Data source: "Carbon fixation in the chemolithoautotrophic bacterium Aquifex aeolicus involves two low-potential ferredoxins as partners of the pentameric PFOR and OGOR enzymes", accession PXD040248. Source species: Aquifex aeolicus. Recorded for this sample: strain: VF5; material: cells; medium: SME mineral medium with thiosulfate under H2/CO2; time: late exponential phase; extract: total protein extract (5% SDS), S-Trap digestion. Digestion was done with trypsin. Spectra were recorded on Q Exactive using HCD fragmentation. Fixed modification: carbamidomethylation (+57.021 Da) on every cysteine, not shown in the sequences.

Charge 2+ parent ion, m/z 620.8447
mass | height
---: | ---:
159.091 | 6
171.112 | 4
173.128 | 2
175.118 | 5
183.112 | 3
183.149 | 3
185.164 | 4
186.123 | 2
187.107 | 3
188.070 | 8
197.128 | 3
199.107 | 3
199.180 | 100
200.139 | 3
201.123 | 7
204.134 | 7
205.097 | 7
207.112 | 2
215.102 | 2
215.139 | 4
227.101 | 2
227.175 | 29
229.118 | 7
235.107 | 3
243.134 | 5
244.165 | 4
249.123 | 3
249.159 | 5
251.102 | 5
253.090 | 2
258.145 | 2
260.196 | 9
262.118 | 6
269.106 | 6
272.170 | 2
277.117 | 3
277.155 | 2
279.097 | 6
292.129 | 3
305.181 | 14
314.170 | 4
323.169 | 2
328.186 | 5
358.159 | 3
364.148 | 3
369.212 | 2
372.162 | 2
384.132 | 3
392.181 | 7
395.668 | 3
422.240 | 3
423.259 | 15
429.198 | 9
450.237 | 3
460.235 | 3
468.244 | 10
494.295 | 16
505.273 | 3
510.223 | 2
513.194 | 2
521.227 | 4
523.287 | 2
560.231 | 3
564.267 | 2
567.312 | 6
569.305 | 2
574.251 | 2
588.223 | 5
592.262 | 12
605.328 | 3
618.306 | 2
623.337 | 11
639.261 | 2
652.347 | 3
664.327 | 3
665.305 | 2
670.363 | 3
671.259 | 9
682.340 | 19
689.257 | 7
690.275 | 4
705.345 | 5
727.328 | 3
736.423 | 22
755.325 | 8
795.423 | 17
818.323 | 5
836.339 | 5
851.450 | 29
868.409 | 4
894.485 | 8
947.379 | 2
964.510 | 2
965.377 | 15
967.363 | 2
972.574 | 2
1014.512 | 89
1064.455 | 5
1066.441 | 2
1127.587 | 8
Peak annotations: {"y2+": 260.20, "y3+": 423.26, "y4+": 494.30, "y5+": 623.34, "y6+": 736.42, "y7+": 851.45, "y8+": 1014.51, "y9+": 1127.59, "b2+": 227.18, "y5-H2O+": 605.33, "a2+": 199.18, "int. DL-CO": 201.12, "int. AY-CO": 207.11, "int. LE-CO": 215.14, "int. DL": 229.12, "int. AY": 235.11, "int. LE": 243.13, "int. IY-CO": 249.16, "int. YD-CO": 251.10, "int. IY": 277.16, "int. YD": 279.10, "int. LEA": 314.17, "int. DLE": 358.16, "int. EAY": 364.15, "int. IYD": 392.18, "int. DLEA": 429.20, "int. YDLE": 521.23}
Top candidate: LIYDLEAYLK, 0.99
Error: -0.2 ppm; Backbone bonds with an ion: 8 of 9; Protein match: Lipoate-protein ligase A (lplA, O67557); Position in protein: 362-371; Protein's organism: Aquifex aeolicus; Neutral mass: 1239.675 Da; Order taken from the database: L9-K10
Further peaks fit a co-eluting peptide: MHDGFTFEVLDVYTGK, charge 3, m/z 620.29; its peaks: y2+ 204.13, b2+ 269.11, y3+ 305.18, b3+ 384.13, y4+ 468.24, y5+ 567.31, b5+ 588.22, y6+ 682.34, y7+ 795.42, b7+ 836.34, y8+ 894.49, b8+ 965.38, b9+ 1064.46